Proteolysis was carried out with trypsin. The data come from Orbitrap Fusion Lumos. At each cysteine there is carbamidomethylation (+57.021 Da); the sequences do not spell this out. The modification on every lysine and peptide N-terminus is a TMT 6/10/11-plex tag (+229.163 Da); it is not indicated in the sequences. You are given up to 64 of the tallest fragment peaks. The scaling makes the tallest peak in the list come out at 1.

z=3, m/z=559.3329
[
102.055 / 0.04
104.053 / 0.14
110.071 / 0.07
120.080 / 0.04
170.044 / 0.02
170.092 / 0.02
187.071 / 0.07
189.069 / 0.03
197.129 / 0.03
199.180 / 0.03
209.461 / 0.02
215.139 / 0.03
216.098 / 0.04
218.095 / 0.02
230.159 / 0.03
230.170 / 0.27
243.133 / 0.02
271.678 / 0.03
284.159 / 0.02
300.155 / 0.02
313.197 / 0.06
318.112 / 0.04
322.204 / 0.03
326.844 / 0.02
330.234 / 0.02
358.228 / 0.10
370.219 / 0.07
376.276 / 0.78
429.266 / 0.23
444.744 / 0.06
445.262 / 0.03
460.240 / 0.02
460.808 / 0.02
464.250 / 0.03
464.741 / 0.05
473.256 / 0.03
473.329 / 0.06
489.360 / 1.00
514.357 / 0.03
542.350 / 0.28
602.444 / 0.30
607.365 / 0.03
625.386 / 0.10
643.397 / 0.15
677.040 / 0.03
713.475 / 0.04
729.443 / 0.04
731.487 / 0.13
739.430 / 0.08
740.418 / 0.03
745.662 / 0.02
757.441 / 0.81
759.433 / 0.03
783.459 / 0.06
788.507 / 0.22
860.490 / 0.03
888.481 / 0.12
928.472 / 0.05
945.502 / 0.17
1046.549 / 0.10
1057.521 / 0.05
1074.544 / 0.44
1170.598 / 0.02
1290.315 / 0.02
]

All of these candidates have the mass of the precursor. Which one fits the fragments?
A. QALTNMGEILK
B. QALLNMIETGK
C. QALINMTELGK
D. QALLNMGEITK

Candidate A.

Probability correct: 0.99
Interpreted peaks:
ion	m/z
y1	376.276
y2	489.360
y3	602.444
y4	731.487
y5	788.507
b1	358.228
b2	429.266
b3	542.350
b4	643.397
b5	757.441
b6	888.481
b7	945.502
b8	1074.544
y4-H2O	713.475
b4-H2O	625.386
b5-H2O	739.430
b5-NH3	740.418
b7-NH3	928.472
b8-NH3	1057.521
b9-NH3	1170.598
a1	330.234
a3	514.357
a5	729.443
a6	860.490
a8	1046.549
int(GE)	187.071
int(MG)	189.069
int(LT-H2O)	197.129
int(LT)	215.139
int(TN)	216.098
int(EI)	243.133
int(GEI)	300.155
int(MGE)	318.112
imm(E)	102.055
imm(M)	104.053
intact tag	230.170